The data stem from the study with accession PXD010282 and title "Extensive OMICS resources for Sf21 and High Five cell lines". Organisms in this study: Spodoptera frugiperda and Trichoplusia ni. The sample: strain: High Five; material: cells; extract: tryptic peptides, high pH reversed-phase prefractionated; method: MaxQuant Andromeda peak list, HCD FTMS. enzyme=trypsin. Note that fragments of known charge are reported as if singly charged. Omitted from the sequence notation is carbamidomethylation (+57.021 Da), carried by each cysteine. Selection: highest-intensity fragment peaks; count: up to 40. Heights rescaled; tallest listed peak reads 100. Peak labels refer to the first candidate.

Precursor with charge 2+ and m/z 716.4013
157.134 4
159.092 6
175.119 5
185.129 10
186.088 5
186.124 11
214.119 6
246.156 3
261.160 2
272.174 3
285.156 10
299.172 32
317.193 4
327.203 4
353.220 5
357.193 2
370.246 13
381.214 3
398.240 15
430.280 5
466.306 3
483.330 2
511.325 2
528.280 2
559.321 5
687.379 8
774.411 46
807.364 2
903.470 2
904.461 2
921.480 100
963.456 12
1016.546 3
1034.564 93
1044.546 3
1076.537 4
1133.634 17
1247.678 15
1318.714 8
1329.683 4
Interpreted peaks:
mz,ion
157.13,a2
175.12,y1
185.13,b2
186.09,internal AN
186.12,internal NV-CO
214.12,internal NV
246.16,y2
261.16,internal LF
285.16,internal ANV
299.17,b3
317.19,y3
327.20,internal NVL
370.25,a4
381.21,b4-NH3
398.24,b4
430.28,y4
483.33,a5
511.33,b5
559.32,y5
687.38,y6
774.41,y7
903.47,y8-H2O
904.46,y8-NH3
921.48,y8
1016.55,y9-H2O
1034.56,y9
1133.63,y10
1247.68,y11
1318.71,y12
Sequence: IANVLFSQELAAR
Certainty: 0.99
Close rivals: -
PTMs: none; Chemical formula: C64H106N18O19; Mass error: -0.1 ppm; Bonds covered: 12 of 12; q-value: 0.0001; Precursor neutral mass: 1430.788 Da